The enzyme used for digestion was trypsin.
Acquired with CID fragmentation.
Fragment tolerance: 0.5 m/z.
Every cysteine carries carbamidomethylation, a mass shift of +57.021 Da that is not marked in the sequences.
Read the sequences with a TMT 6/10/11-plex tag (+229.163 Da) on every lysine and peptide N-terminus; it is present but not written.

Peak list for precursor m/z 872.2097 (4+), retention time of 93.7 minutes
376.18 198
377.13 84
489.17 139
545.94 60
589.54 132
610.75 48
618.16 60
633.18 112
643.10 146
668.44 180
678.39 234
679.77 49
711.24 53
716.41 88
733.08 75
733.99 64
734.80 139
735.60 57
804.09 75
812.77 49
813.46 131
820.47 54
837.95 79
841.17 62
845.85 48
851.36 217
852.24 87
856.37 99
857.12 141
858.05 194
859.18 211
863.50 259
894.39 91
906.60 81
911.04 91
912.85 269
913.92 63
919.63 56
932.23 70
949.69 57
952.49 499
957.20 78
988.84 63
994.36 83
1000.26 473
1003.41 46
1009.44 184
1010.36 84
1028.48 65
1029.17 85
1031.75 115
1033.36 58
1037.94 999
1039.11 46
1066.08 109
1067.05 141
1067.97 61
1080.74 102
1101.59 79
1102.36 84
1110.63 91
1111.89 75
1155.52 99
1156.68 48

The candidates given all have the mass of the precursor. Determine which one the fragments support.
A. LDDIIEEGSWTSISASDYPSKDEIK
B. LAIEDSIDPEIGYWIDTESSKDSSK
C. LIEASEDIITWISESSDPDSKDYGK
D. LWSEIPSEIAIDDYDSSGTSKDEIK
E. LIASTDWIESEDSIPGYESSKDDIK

Best fit: D

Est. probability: 0.99
Annotated peaks:
* 1000.26 = y14-H2O++
* 376.18 = y1
* 1009.44 = y14++
* 668.44 = y8++
* 1067.05 = b17-H2O++
* 489.17 = y2
* 734.80 = y16+++ or b11++
* 1066.08 = y15++
* 894.39 = y12++
* 1101.59 = y16++
* 988.84 = b15++
* 545.94 = y5++
* 618.16 = y3
* 812.77 = y11++